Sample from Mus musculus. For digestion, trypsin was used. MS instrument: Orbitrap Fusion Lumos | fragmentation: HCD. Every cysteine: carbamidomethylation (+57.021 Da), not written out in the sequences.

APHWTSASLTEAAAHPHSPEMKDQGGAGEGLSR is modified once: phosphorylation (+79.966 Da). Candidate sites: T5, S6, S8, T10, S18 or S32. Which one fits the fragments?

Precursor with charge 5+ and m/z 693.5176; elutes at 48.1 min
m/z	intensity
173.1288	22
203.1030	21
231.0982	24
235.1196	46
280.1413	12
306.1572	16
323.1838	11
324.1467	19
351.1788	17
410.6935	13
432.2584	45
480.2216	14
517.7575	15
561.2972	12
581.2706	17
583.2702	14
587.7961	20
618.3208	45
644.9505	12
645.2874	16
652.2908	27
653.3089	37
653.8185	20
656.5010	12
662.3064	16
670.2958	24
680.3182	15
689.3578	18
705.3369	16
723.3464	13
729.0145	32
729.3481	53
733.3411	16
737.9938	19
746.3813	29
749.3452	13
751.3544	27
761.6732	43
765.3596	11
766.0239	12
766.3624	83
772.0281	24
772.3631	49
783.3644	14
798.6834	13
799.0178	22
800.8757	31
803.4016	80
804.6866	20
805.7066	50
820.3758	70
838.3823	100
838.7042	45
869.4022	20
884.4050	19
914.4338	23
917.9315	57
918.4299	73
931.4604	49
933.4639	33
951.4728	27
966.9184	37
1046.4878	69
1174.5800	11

S18 accounts for y21 3+ at 737.9938, y22 3+ at 761.6732 and y23 3+ at 804.6866, which T10 cannot do. A modification at S18 accounts for y22 3+ at 761.6732, b8 at 838.3823 and b9 at 951.4728, whereas one at S8 does not. ion(s): y22 3+ at 761.6732, b8 at 838.3823 and b9 at 951.4728 | fits: S18 | does not fit: S6. Answer: S18 (APHWTSASLTEAAAHPHS(+79.97)PEMKDQGGAGEGLSR).

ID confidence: very high
What each peak is:
TE-CO internal	203.1030
TE internal	231.0982
PH internal	235.1196
AAH internal	280.1413
b3	306.1572
HW internal	324.1467
AAAH internal	351.1788
b8-H2O 2+	410.6935
y4	432.2584
b10-H2O 2+	517.7575
y5	561.2972
y12 2+	587.7961
y6	618.3208
b18 3+	644.9505
b18 3+ M+1	645.2874
y13 2+	653.3089
b6-H2O	662.3064
b6	680.3182
y7	689.3578
y8-NH3	729.3481
b7-H2O	733.3411
y21 3+	737.9938
y8	746.3813
b7	751.3544
y22 3+	761.6732
b15 2+	766.3624
y16-H3PO4 2+	800.8757
y9	803.4016
y23 3+	804.6866
b8-H2O	820.3758
b8	838.3823
y17-H3PO4 2+	869.4022
y10-NH3	914.4338
b18-H3PO4 2+	917.9315
b18-H3PO4 2+ M+1	918.4299
y10	931.4604
b9-H2O	933.4639
b9	951.4728
b18 2+	966.9184
y11	1046.4878
y12	1174.5800